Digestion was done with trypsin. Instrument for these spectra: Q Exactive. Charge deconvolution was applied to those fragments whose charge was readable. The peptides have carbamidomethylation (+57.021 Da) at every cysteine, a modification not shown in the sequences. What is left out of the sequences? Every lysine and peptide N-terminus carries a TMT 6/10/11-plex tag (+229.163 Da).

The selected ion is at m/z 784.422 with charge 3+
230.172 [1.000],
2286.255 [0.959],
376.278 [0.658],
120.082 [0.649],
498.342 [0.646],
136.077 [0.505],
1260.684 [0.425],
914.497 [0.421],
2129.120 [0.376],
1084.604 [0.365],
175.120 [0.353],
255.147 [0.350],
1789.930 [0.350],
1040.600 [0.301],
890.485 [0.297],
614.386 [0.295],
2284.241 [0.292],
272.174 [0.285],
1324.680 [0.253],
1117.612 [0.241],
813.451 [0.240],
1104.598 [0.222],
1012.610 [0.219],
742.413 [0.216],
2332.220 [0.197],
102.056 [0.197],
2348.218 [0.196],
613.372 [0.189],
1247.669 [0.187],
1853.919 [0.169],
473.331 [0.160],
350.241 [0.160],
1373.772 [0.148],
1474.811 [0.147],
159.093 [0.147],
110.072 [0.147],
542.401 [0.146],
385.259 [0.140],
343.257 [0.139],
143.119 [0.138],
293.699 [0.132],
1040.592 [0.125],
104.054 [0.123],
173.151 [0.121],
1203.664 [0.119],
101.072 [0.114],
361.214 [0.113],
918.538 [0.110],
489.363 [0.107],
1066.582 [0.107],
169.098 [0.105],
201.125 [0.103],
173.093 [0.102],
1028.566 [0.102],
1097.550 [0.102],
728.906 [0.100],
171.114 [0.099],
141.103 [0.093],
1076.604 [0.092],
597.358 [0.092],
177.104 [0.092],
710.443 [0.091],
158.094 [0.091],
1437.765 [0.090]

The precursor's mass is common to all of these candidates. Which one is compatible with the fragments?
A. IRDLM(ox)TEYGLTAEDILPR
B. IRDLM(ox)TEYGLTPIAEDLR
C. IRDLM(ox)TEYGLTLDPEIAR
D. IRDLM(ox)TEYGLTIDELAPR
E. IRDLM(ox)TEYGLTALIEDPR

IRDLM(ox)TEYGLTAEDILPR, labeled A.

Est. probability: 99%
Marked peaks: 102.056 = Imm-E; 104.054 = Imm-M; 136.077 = Imm-Y; 158.094 = y1-17; 175.120 = y1; 230.172 = intact tag; 255.147 = y2-17; 272.174 = y2; 343.257 = b1; 385.259 = y3; 498.342 = y4; 597.358 = b3-17; 613.372 = y5; 614.386 = b3; 710.443 = b4-17; 742.413 = y6; 813.451 = y7; 914.497 = y8; 1040.600 = b7-64; 1076.604 = a7; 1084.604 = y10; 1104.598 = b7; 1203.664 = b8-64; 1247.669 = y11; 1260.684 = b9-64; 1324.680 = b9; 1373.772 = b10-64; 1437.765 = b10; 1474.811 = b11-64; 1789.930 = b14-64; 1853.919 = b14